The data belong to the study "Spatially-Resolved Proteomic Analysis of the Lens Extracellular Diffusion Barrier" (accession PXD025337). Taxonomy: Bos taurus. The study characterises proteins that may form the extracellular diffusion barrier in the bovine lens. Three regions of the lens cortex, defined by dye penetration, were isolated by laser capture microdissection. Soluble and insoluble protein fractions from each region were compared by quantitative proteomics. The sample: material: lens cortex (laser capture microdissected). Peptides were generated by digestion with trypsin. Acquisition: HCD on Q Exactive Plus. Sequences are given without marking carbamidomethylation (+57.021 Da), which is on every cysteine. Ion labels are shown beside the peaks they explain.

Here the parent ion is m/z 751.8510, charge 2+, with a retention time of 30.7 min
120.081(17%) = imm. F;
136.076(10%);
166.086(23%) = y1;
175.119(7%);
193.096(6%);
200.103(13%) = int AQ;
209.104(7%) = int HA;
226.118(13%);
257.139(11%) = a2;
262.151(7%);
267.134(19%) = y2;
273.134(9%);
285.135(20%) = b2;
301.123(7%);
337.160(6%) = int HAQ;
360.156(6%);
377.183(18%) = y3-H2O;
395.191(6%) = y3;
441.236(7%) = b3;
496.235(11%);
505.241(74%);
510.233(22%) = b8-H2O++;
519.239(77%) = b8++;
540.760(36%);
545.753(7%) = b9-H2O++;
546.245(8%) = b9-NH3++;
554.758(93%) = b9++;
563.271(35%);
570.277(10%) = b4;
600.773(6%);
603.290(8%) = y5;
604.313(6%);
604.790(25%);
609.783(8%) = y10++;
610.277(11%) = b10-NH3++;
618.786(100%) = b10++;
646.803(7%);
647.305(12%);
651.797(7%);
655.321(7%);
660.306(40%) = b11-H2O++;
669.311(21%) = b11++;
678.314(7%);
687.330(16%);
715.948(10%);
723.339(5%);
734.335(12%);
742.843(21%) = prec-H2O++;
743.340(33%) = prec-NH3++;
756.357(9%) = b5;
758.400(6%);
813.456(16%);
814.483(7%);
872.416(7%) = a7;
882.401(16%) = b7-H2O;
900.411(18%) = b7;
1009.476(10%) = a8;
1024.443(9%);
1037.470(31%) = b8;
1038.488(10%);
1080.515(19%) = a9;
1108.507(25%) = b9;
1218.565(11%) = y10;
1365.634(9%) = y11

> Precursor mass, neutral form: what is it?
Using (m/z − 1.00728) × 2, the mass is 1501.687 Da.

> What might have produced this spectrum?
HFREWGSHAQTF (prob. 99%)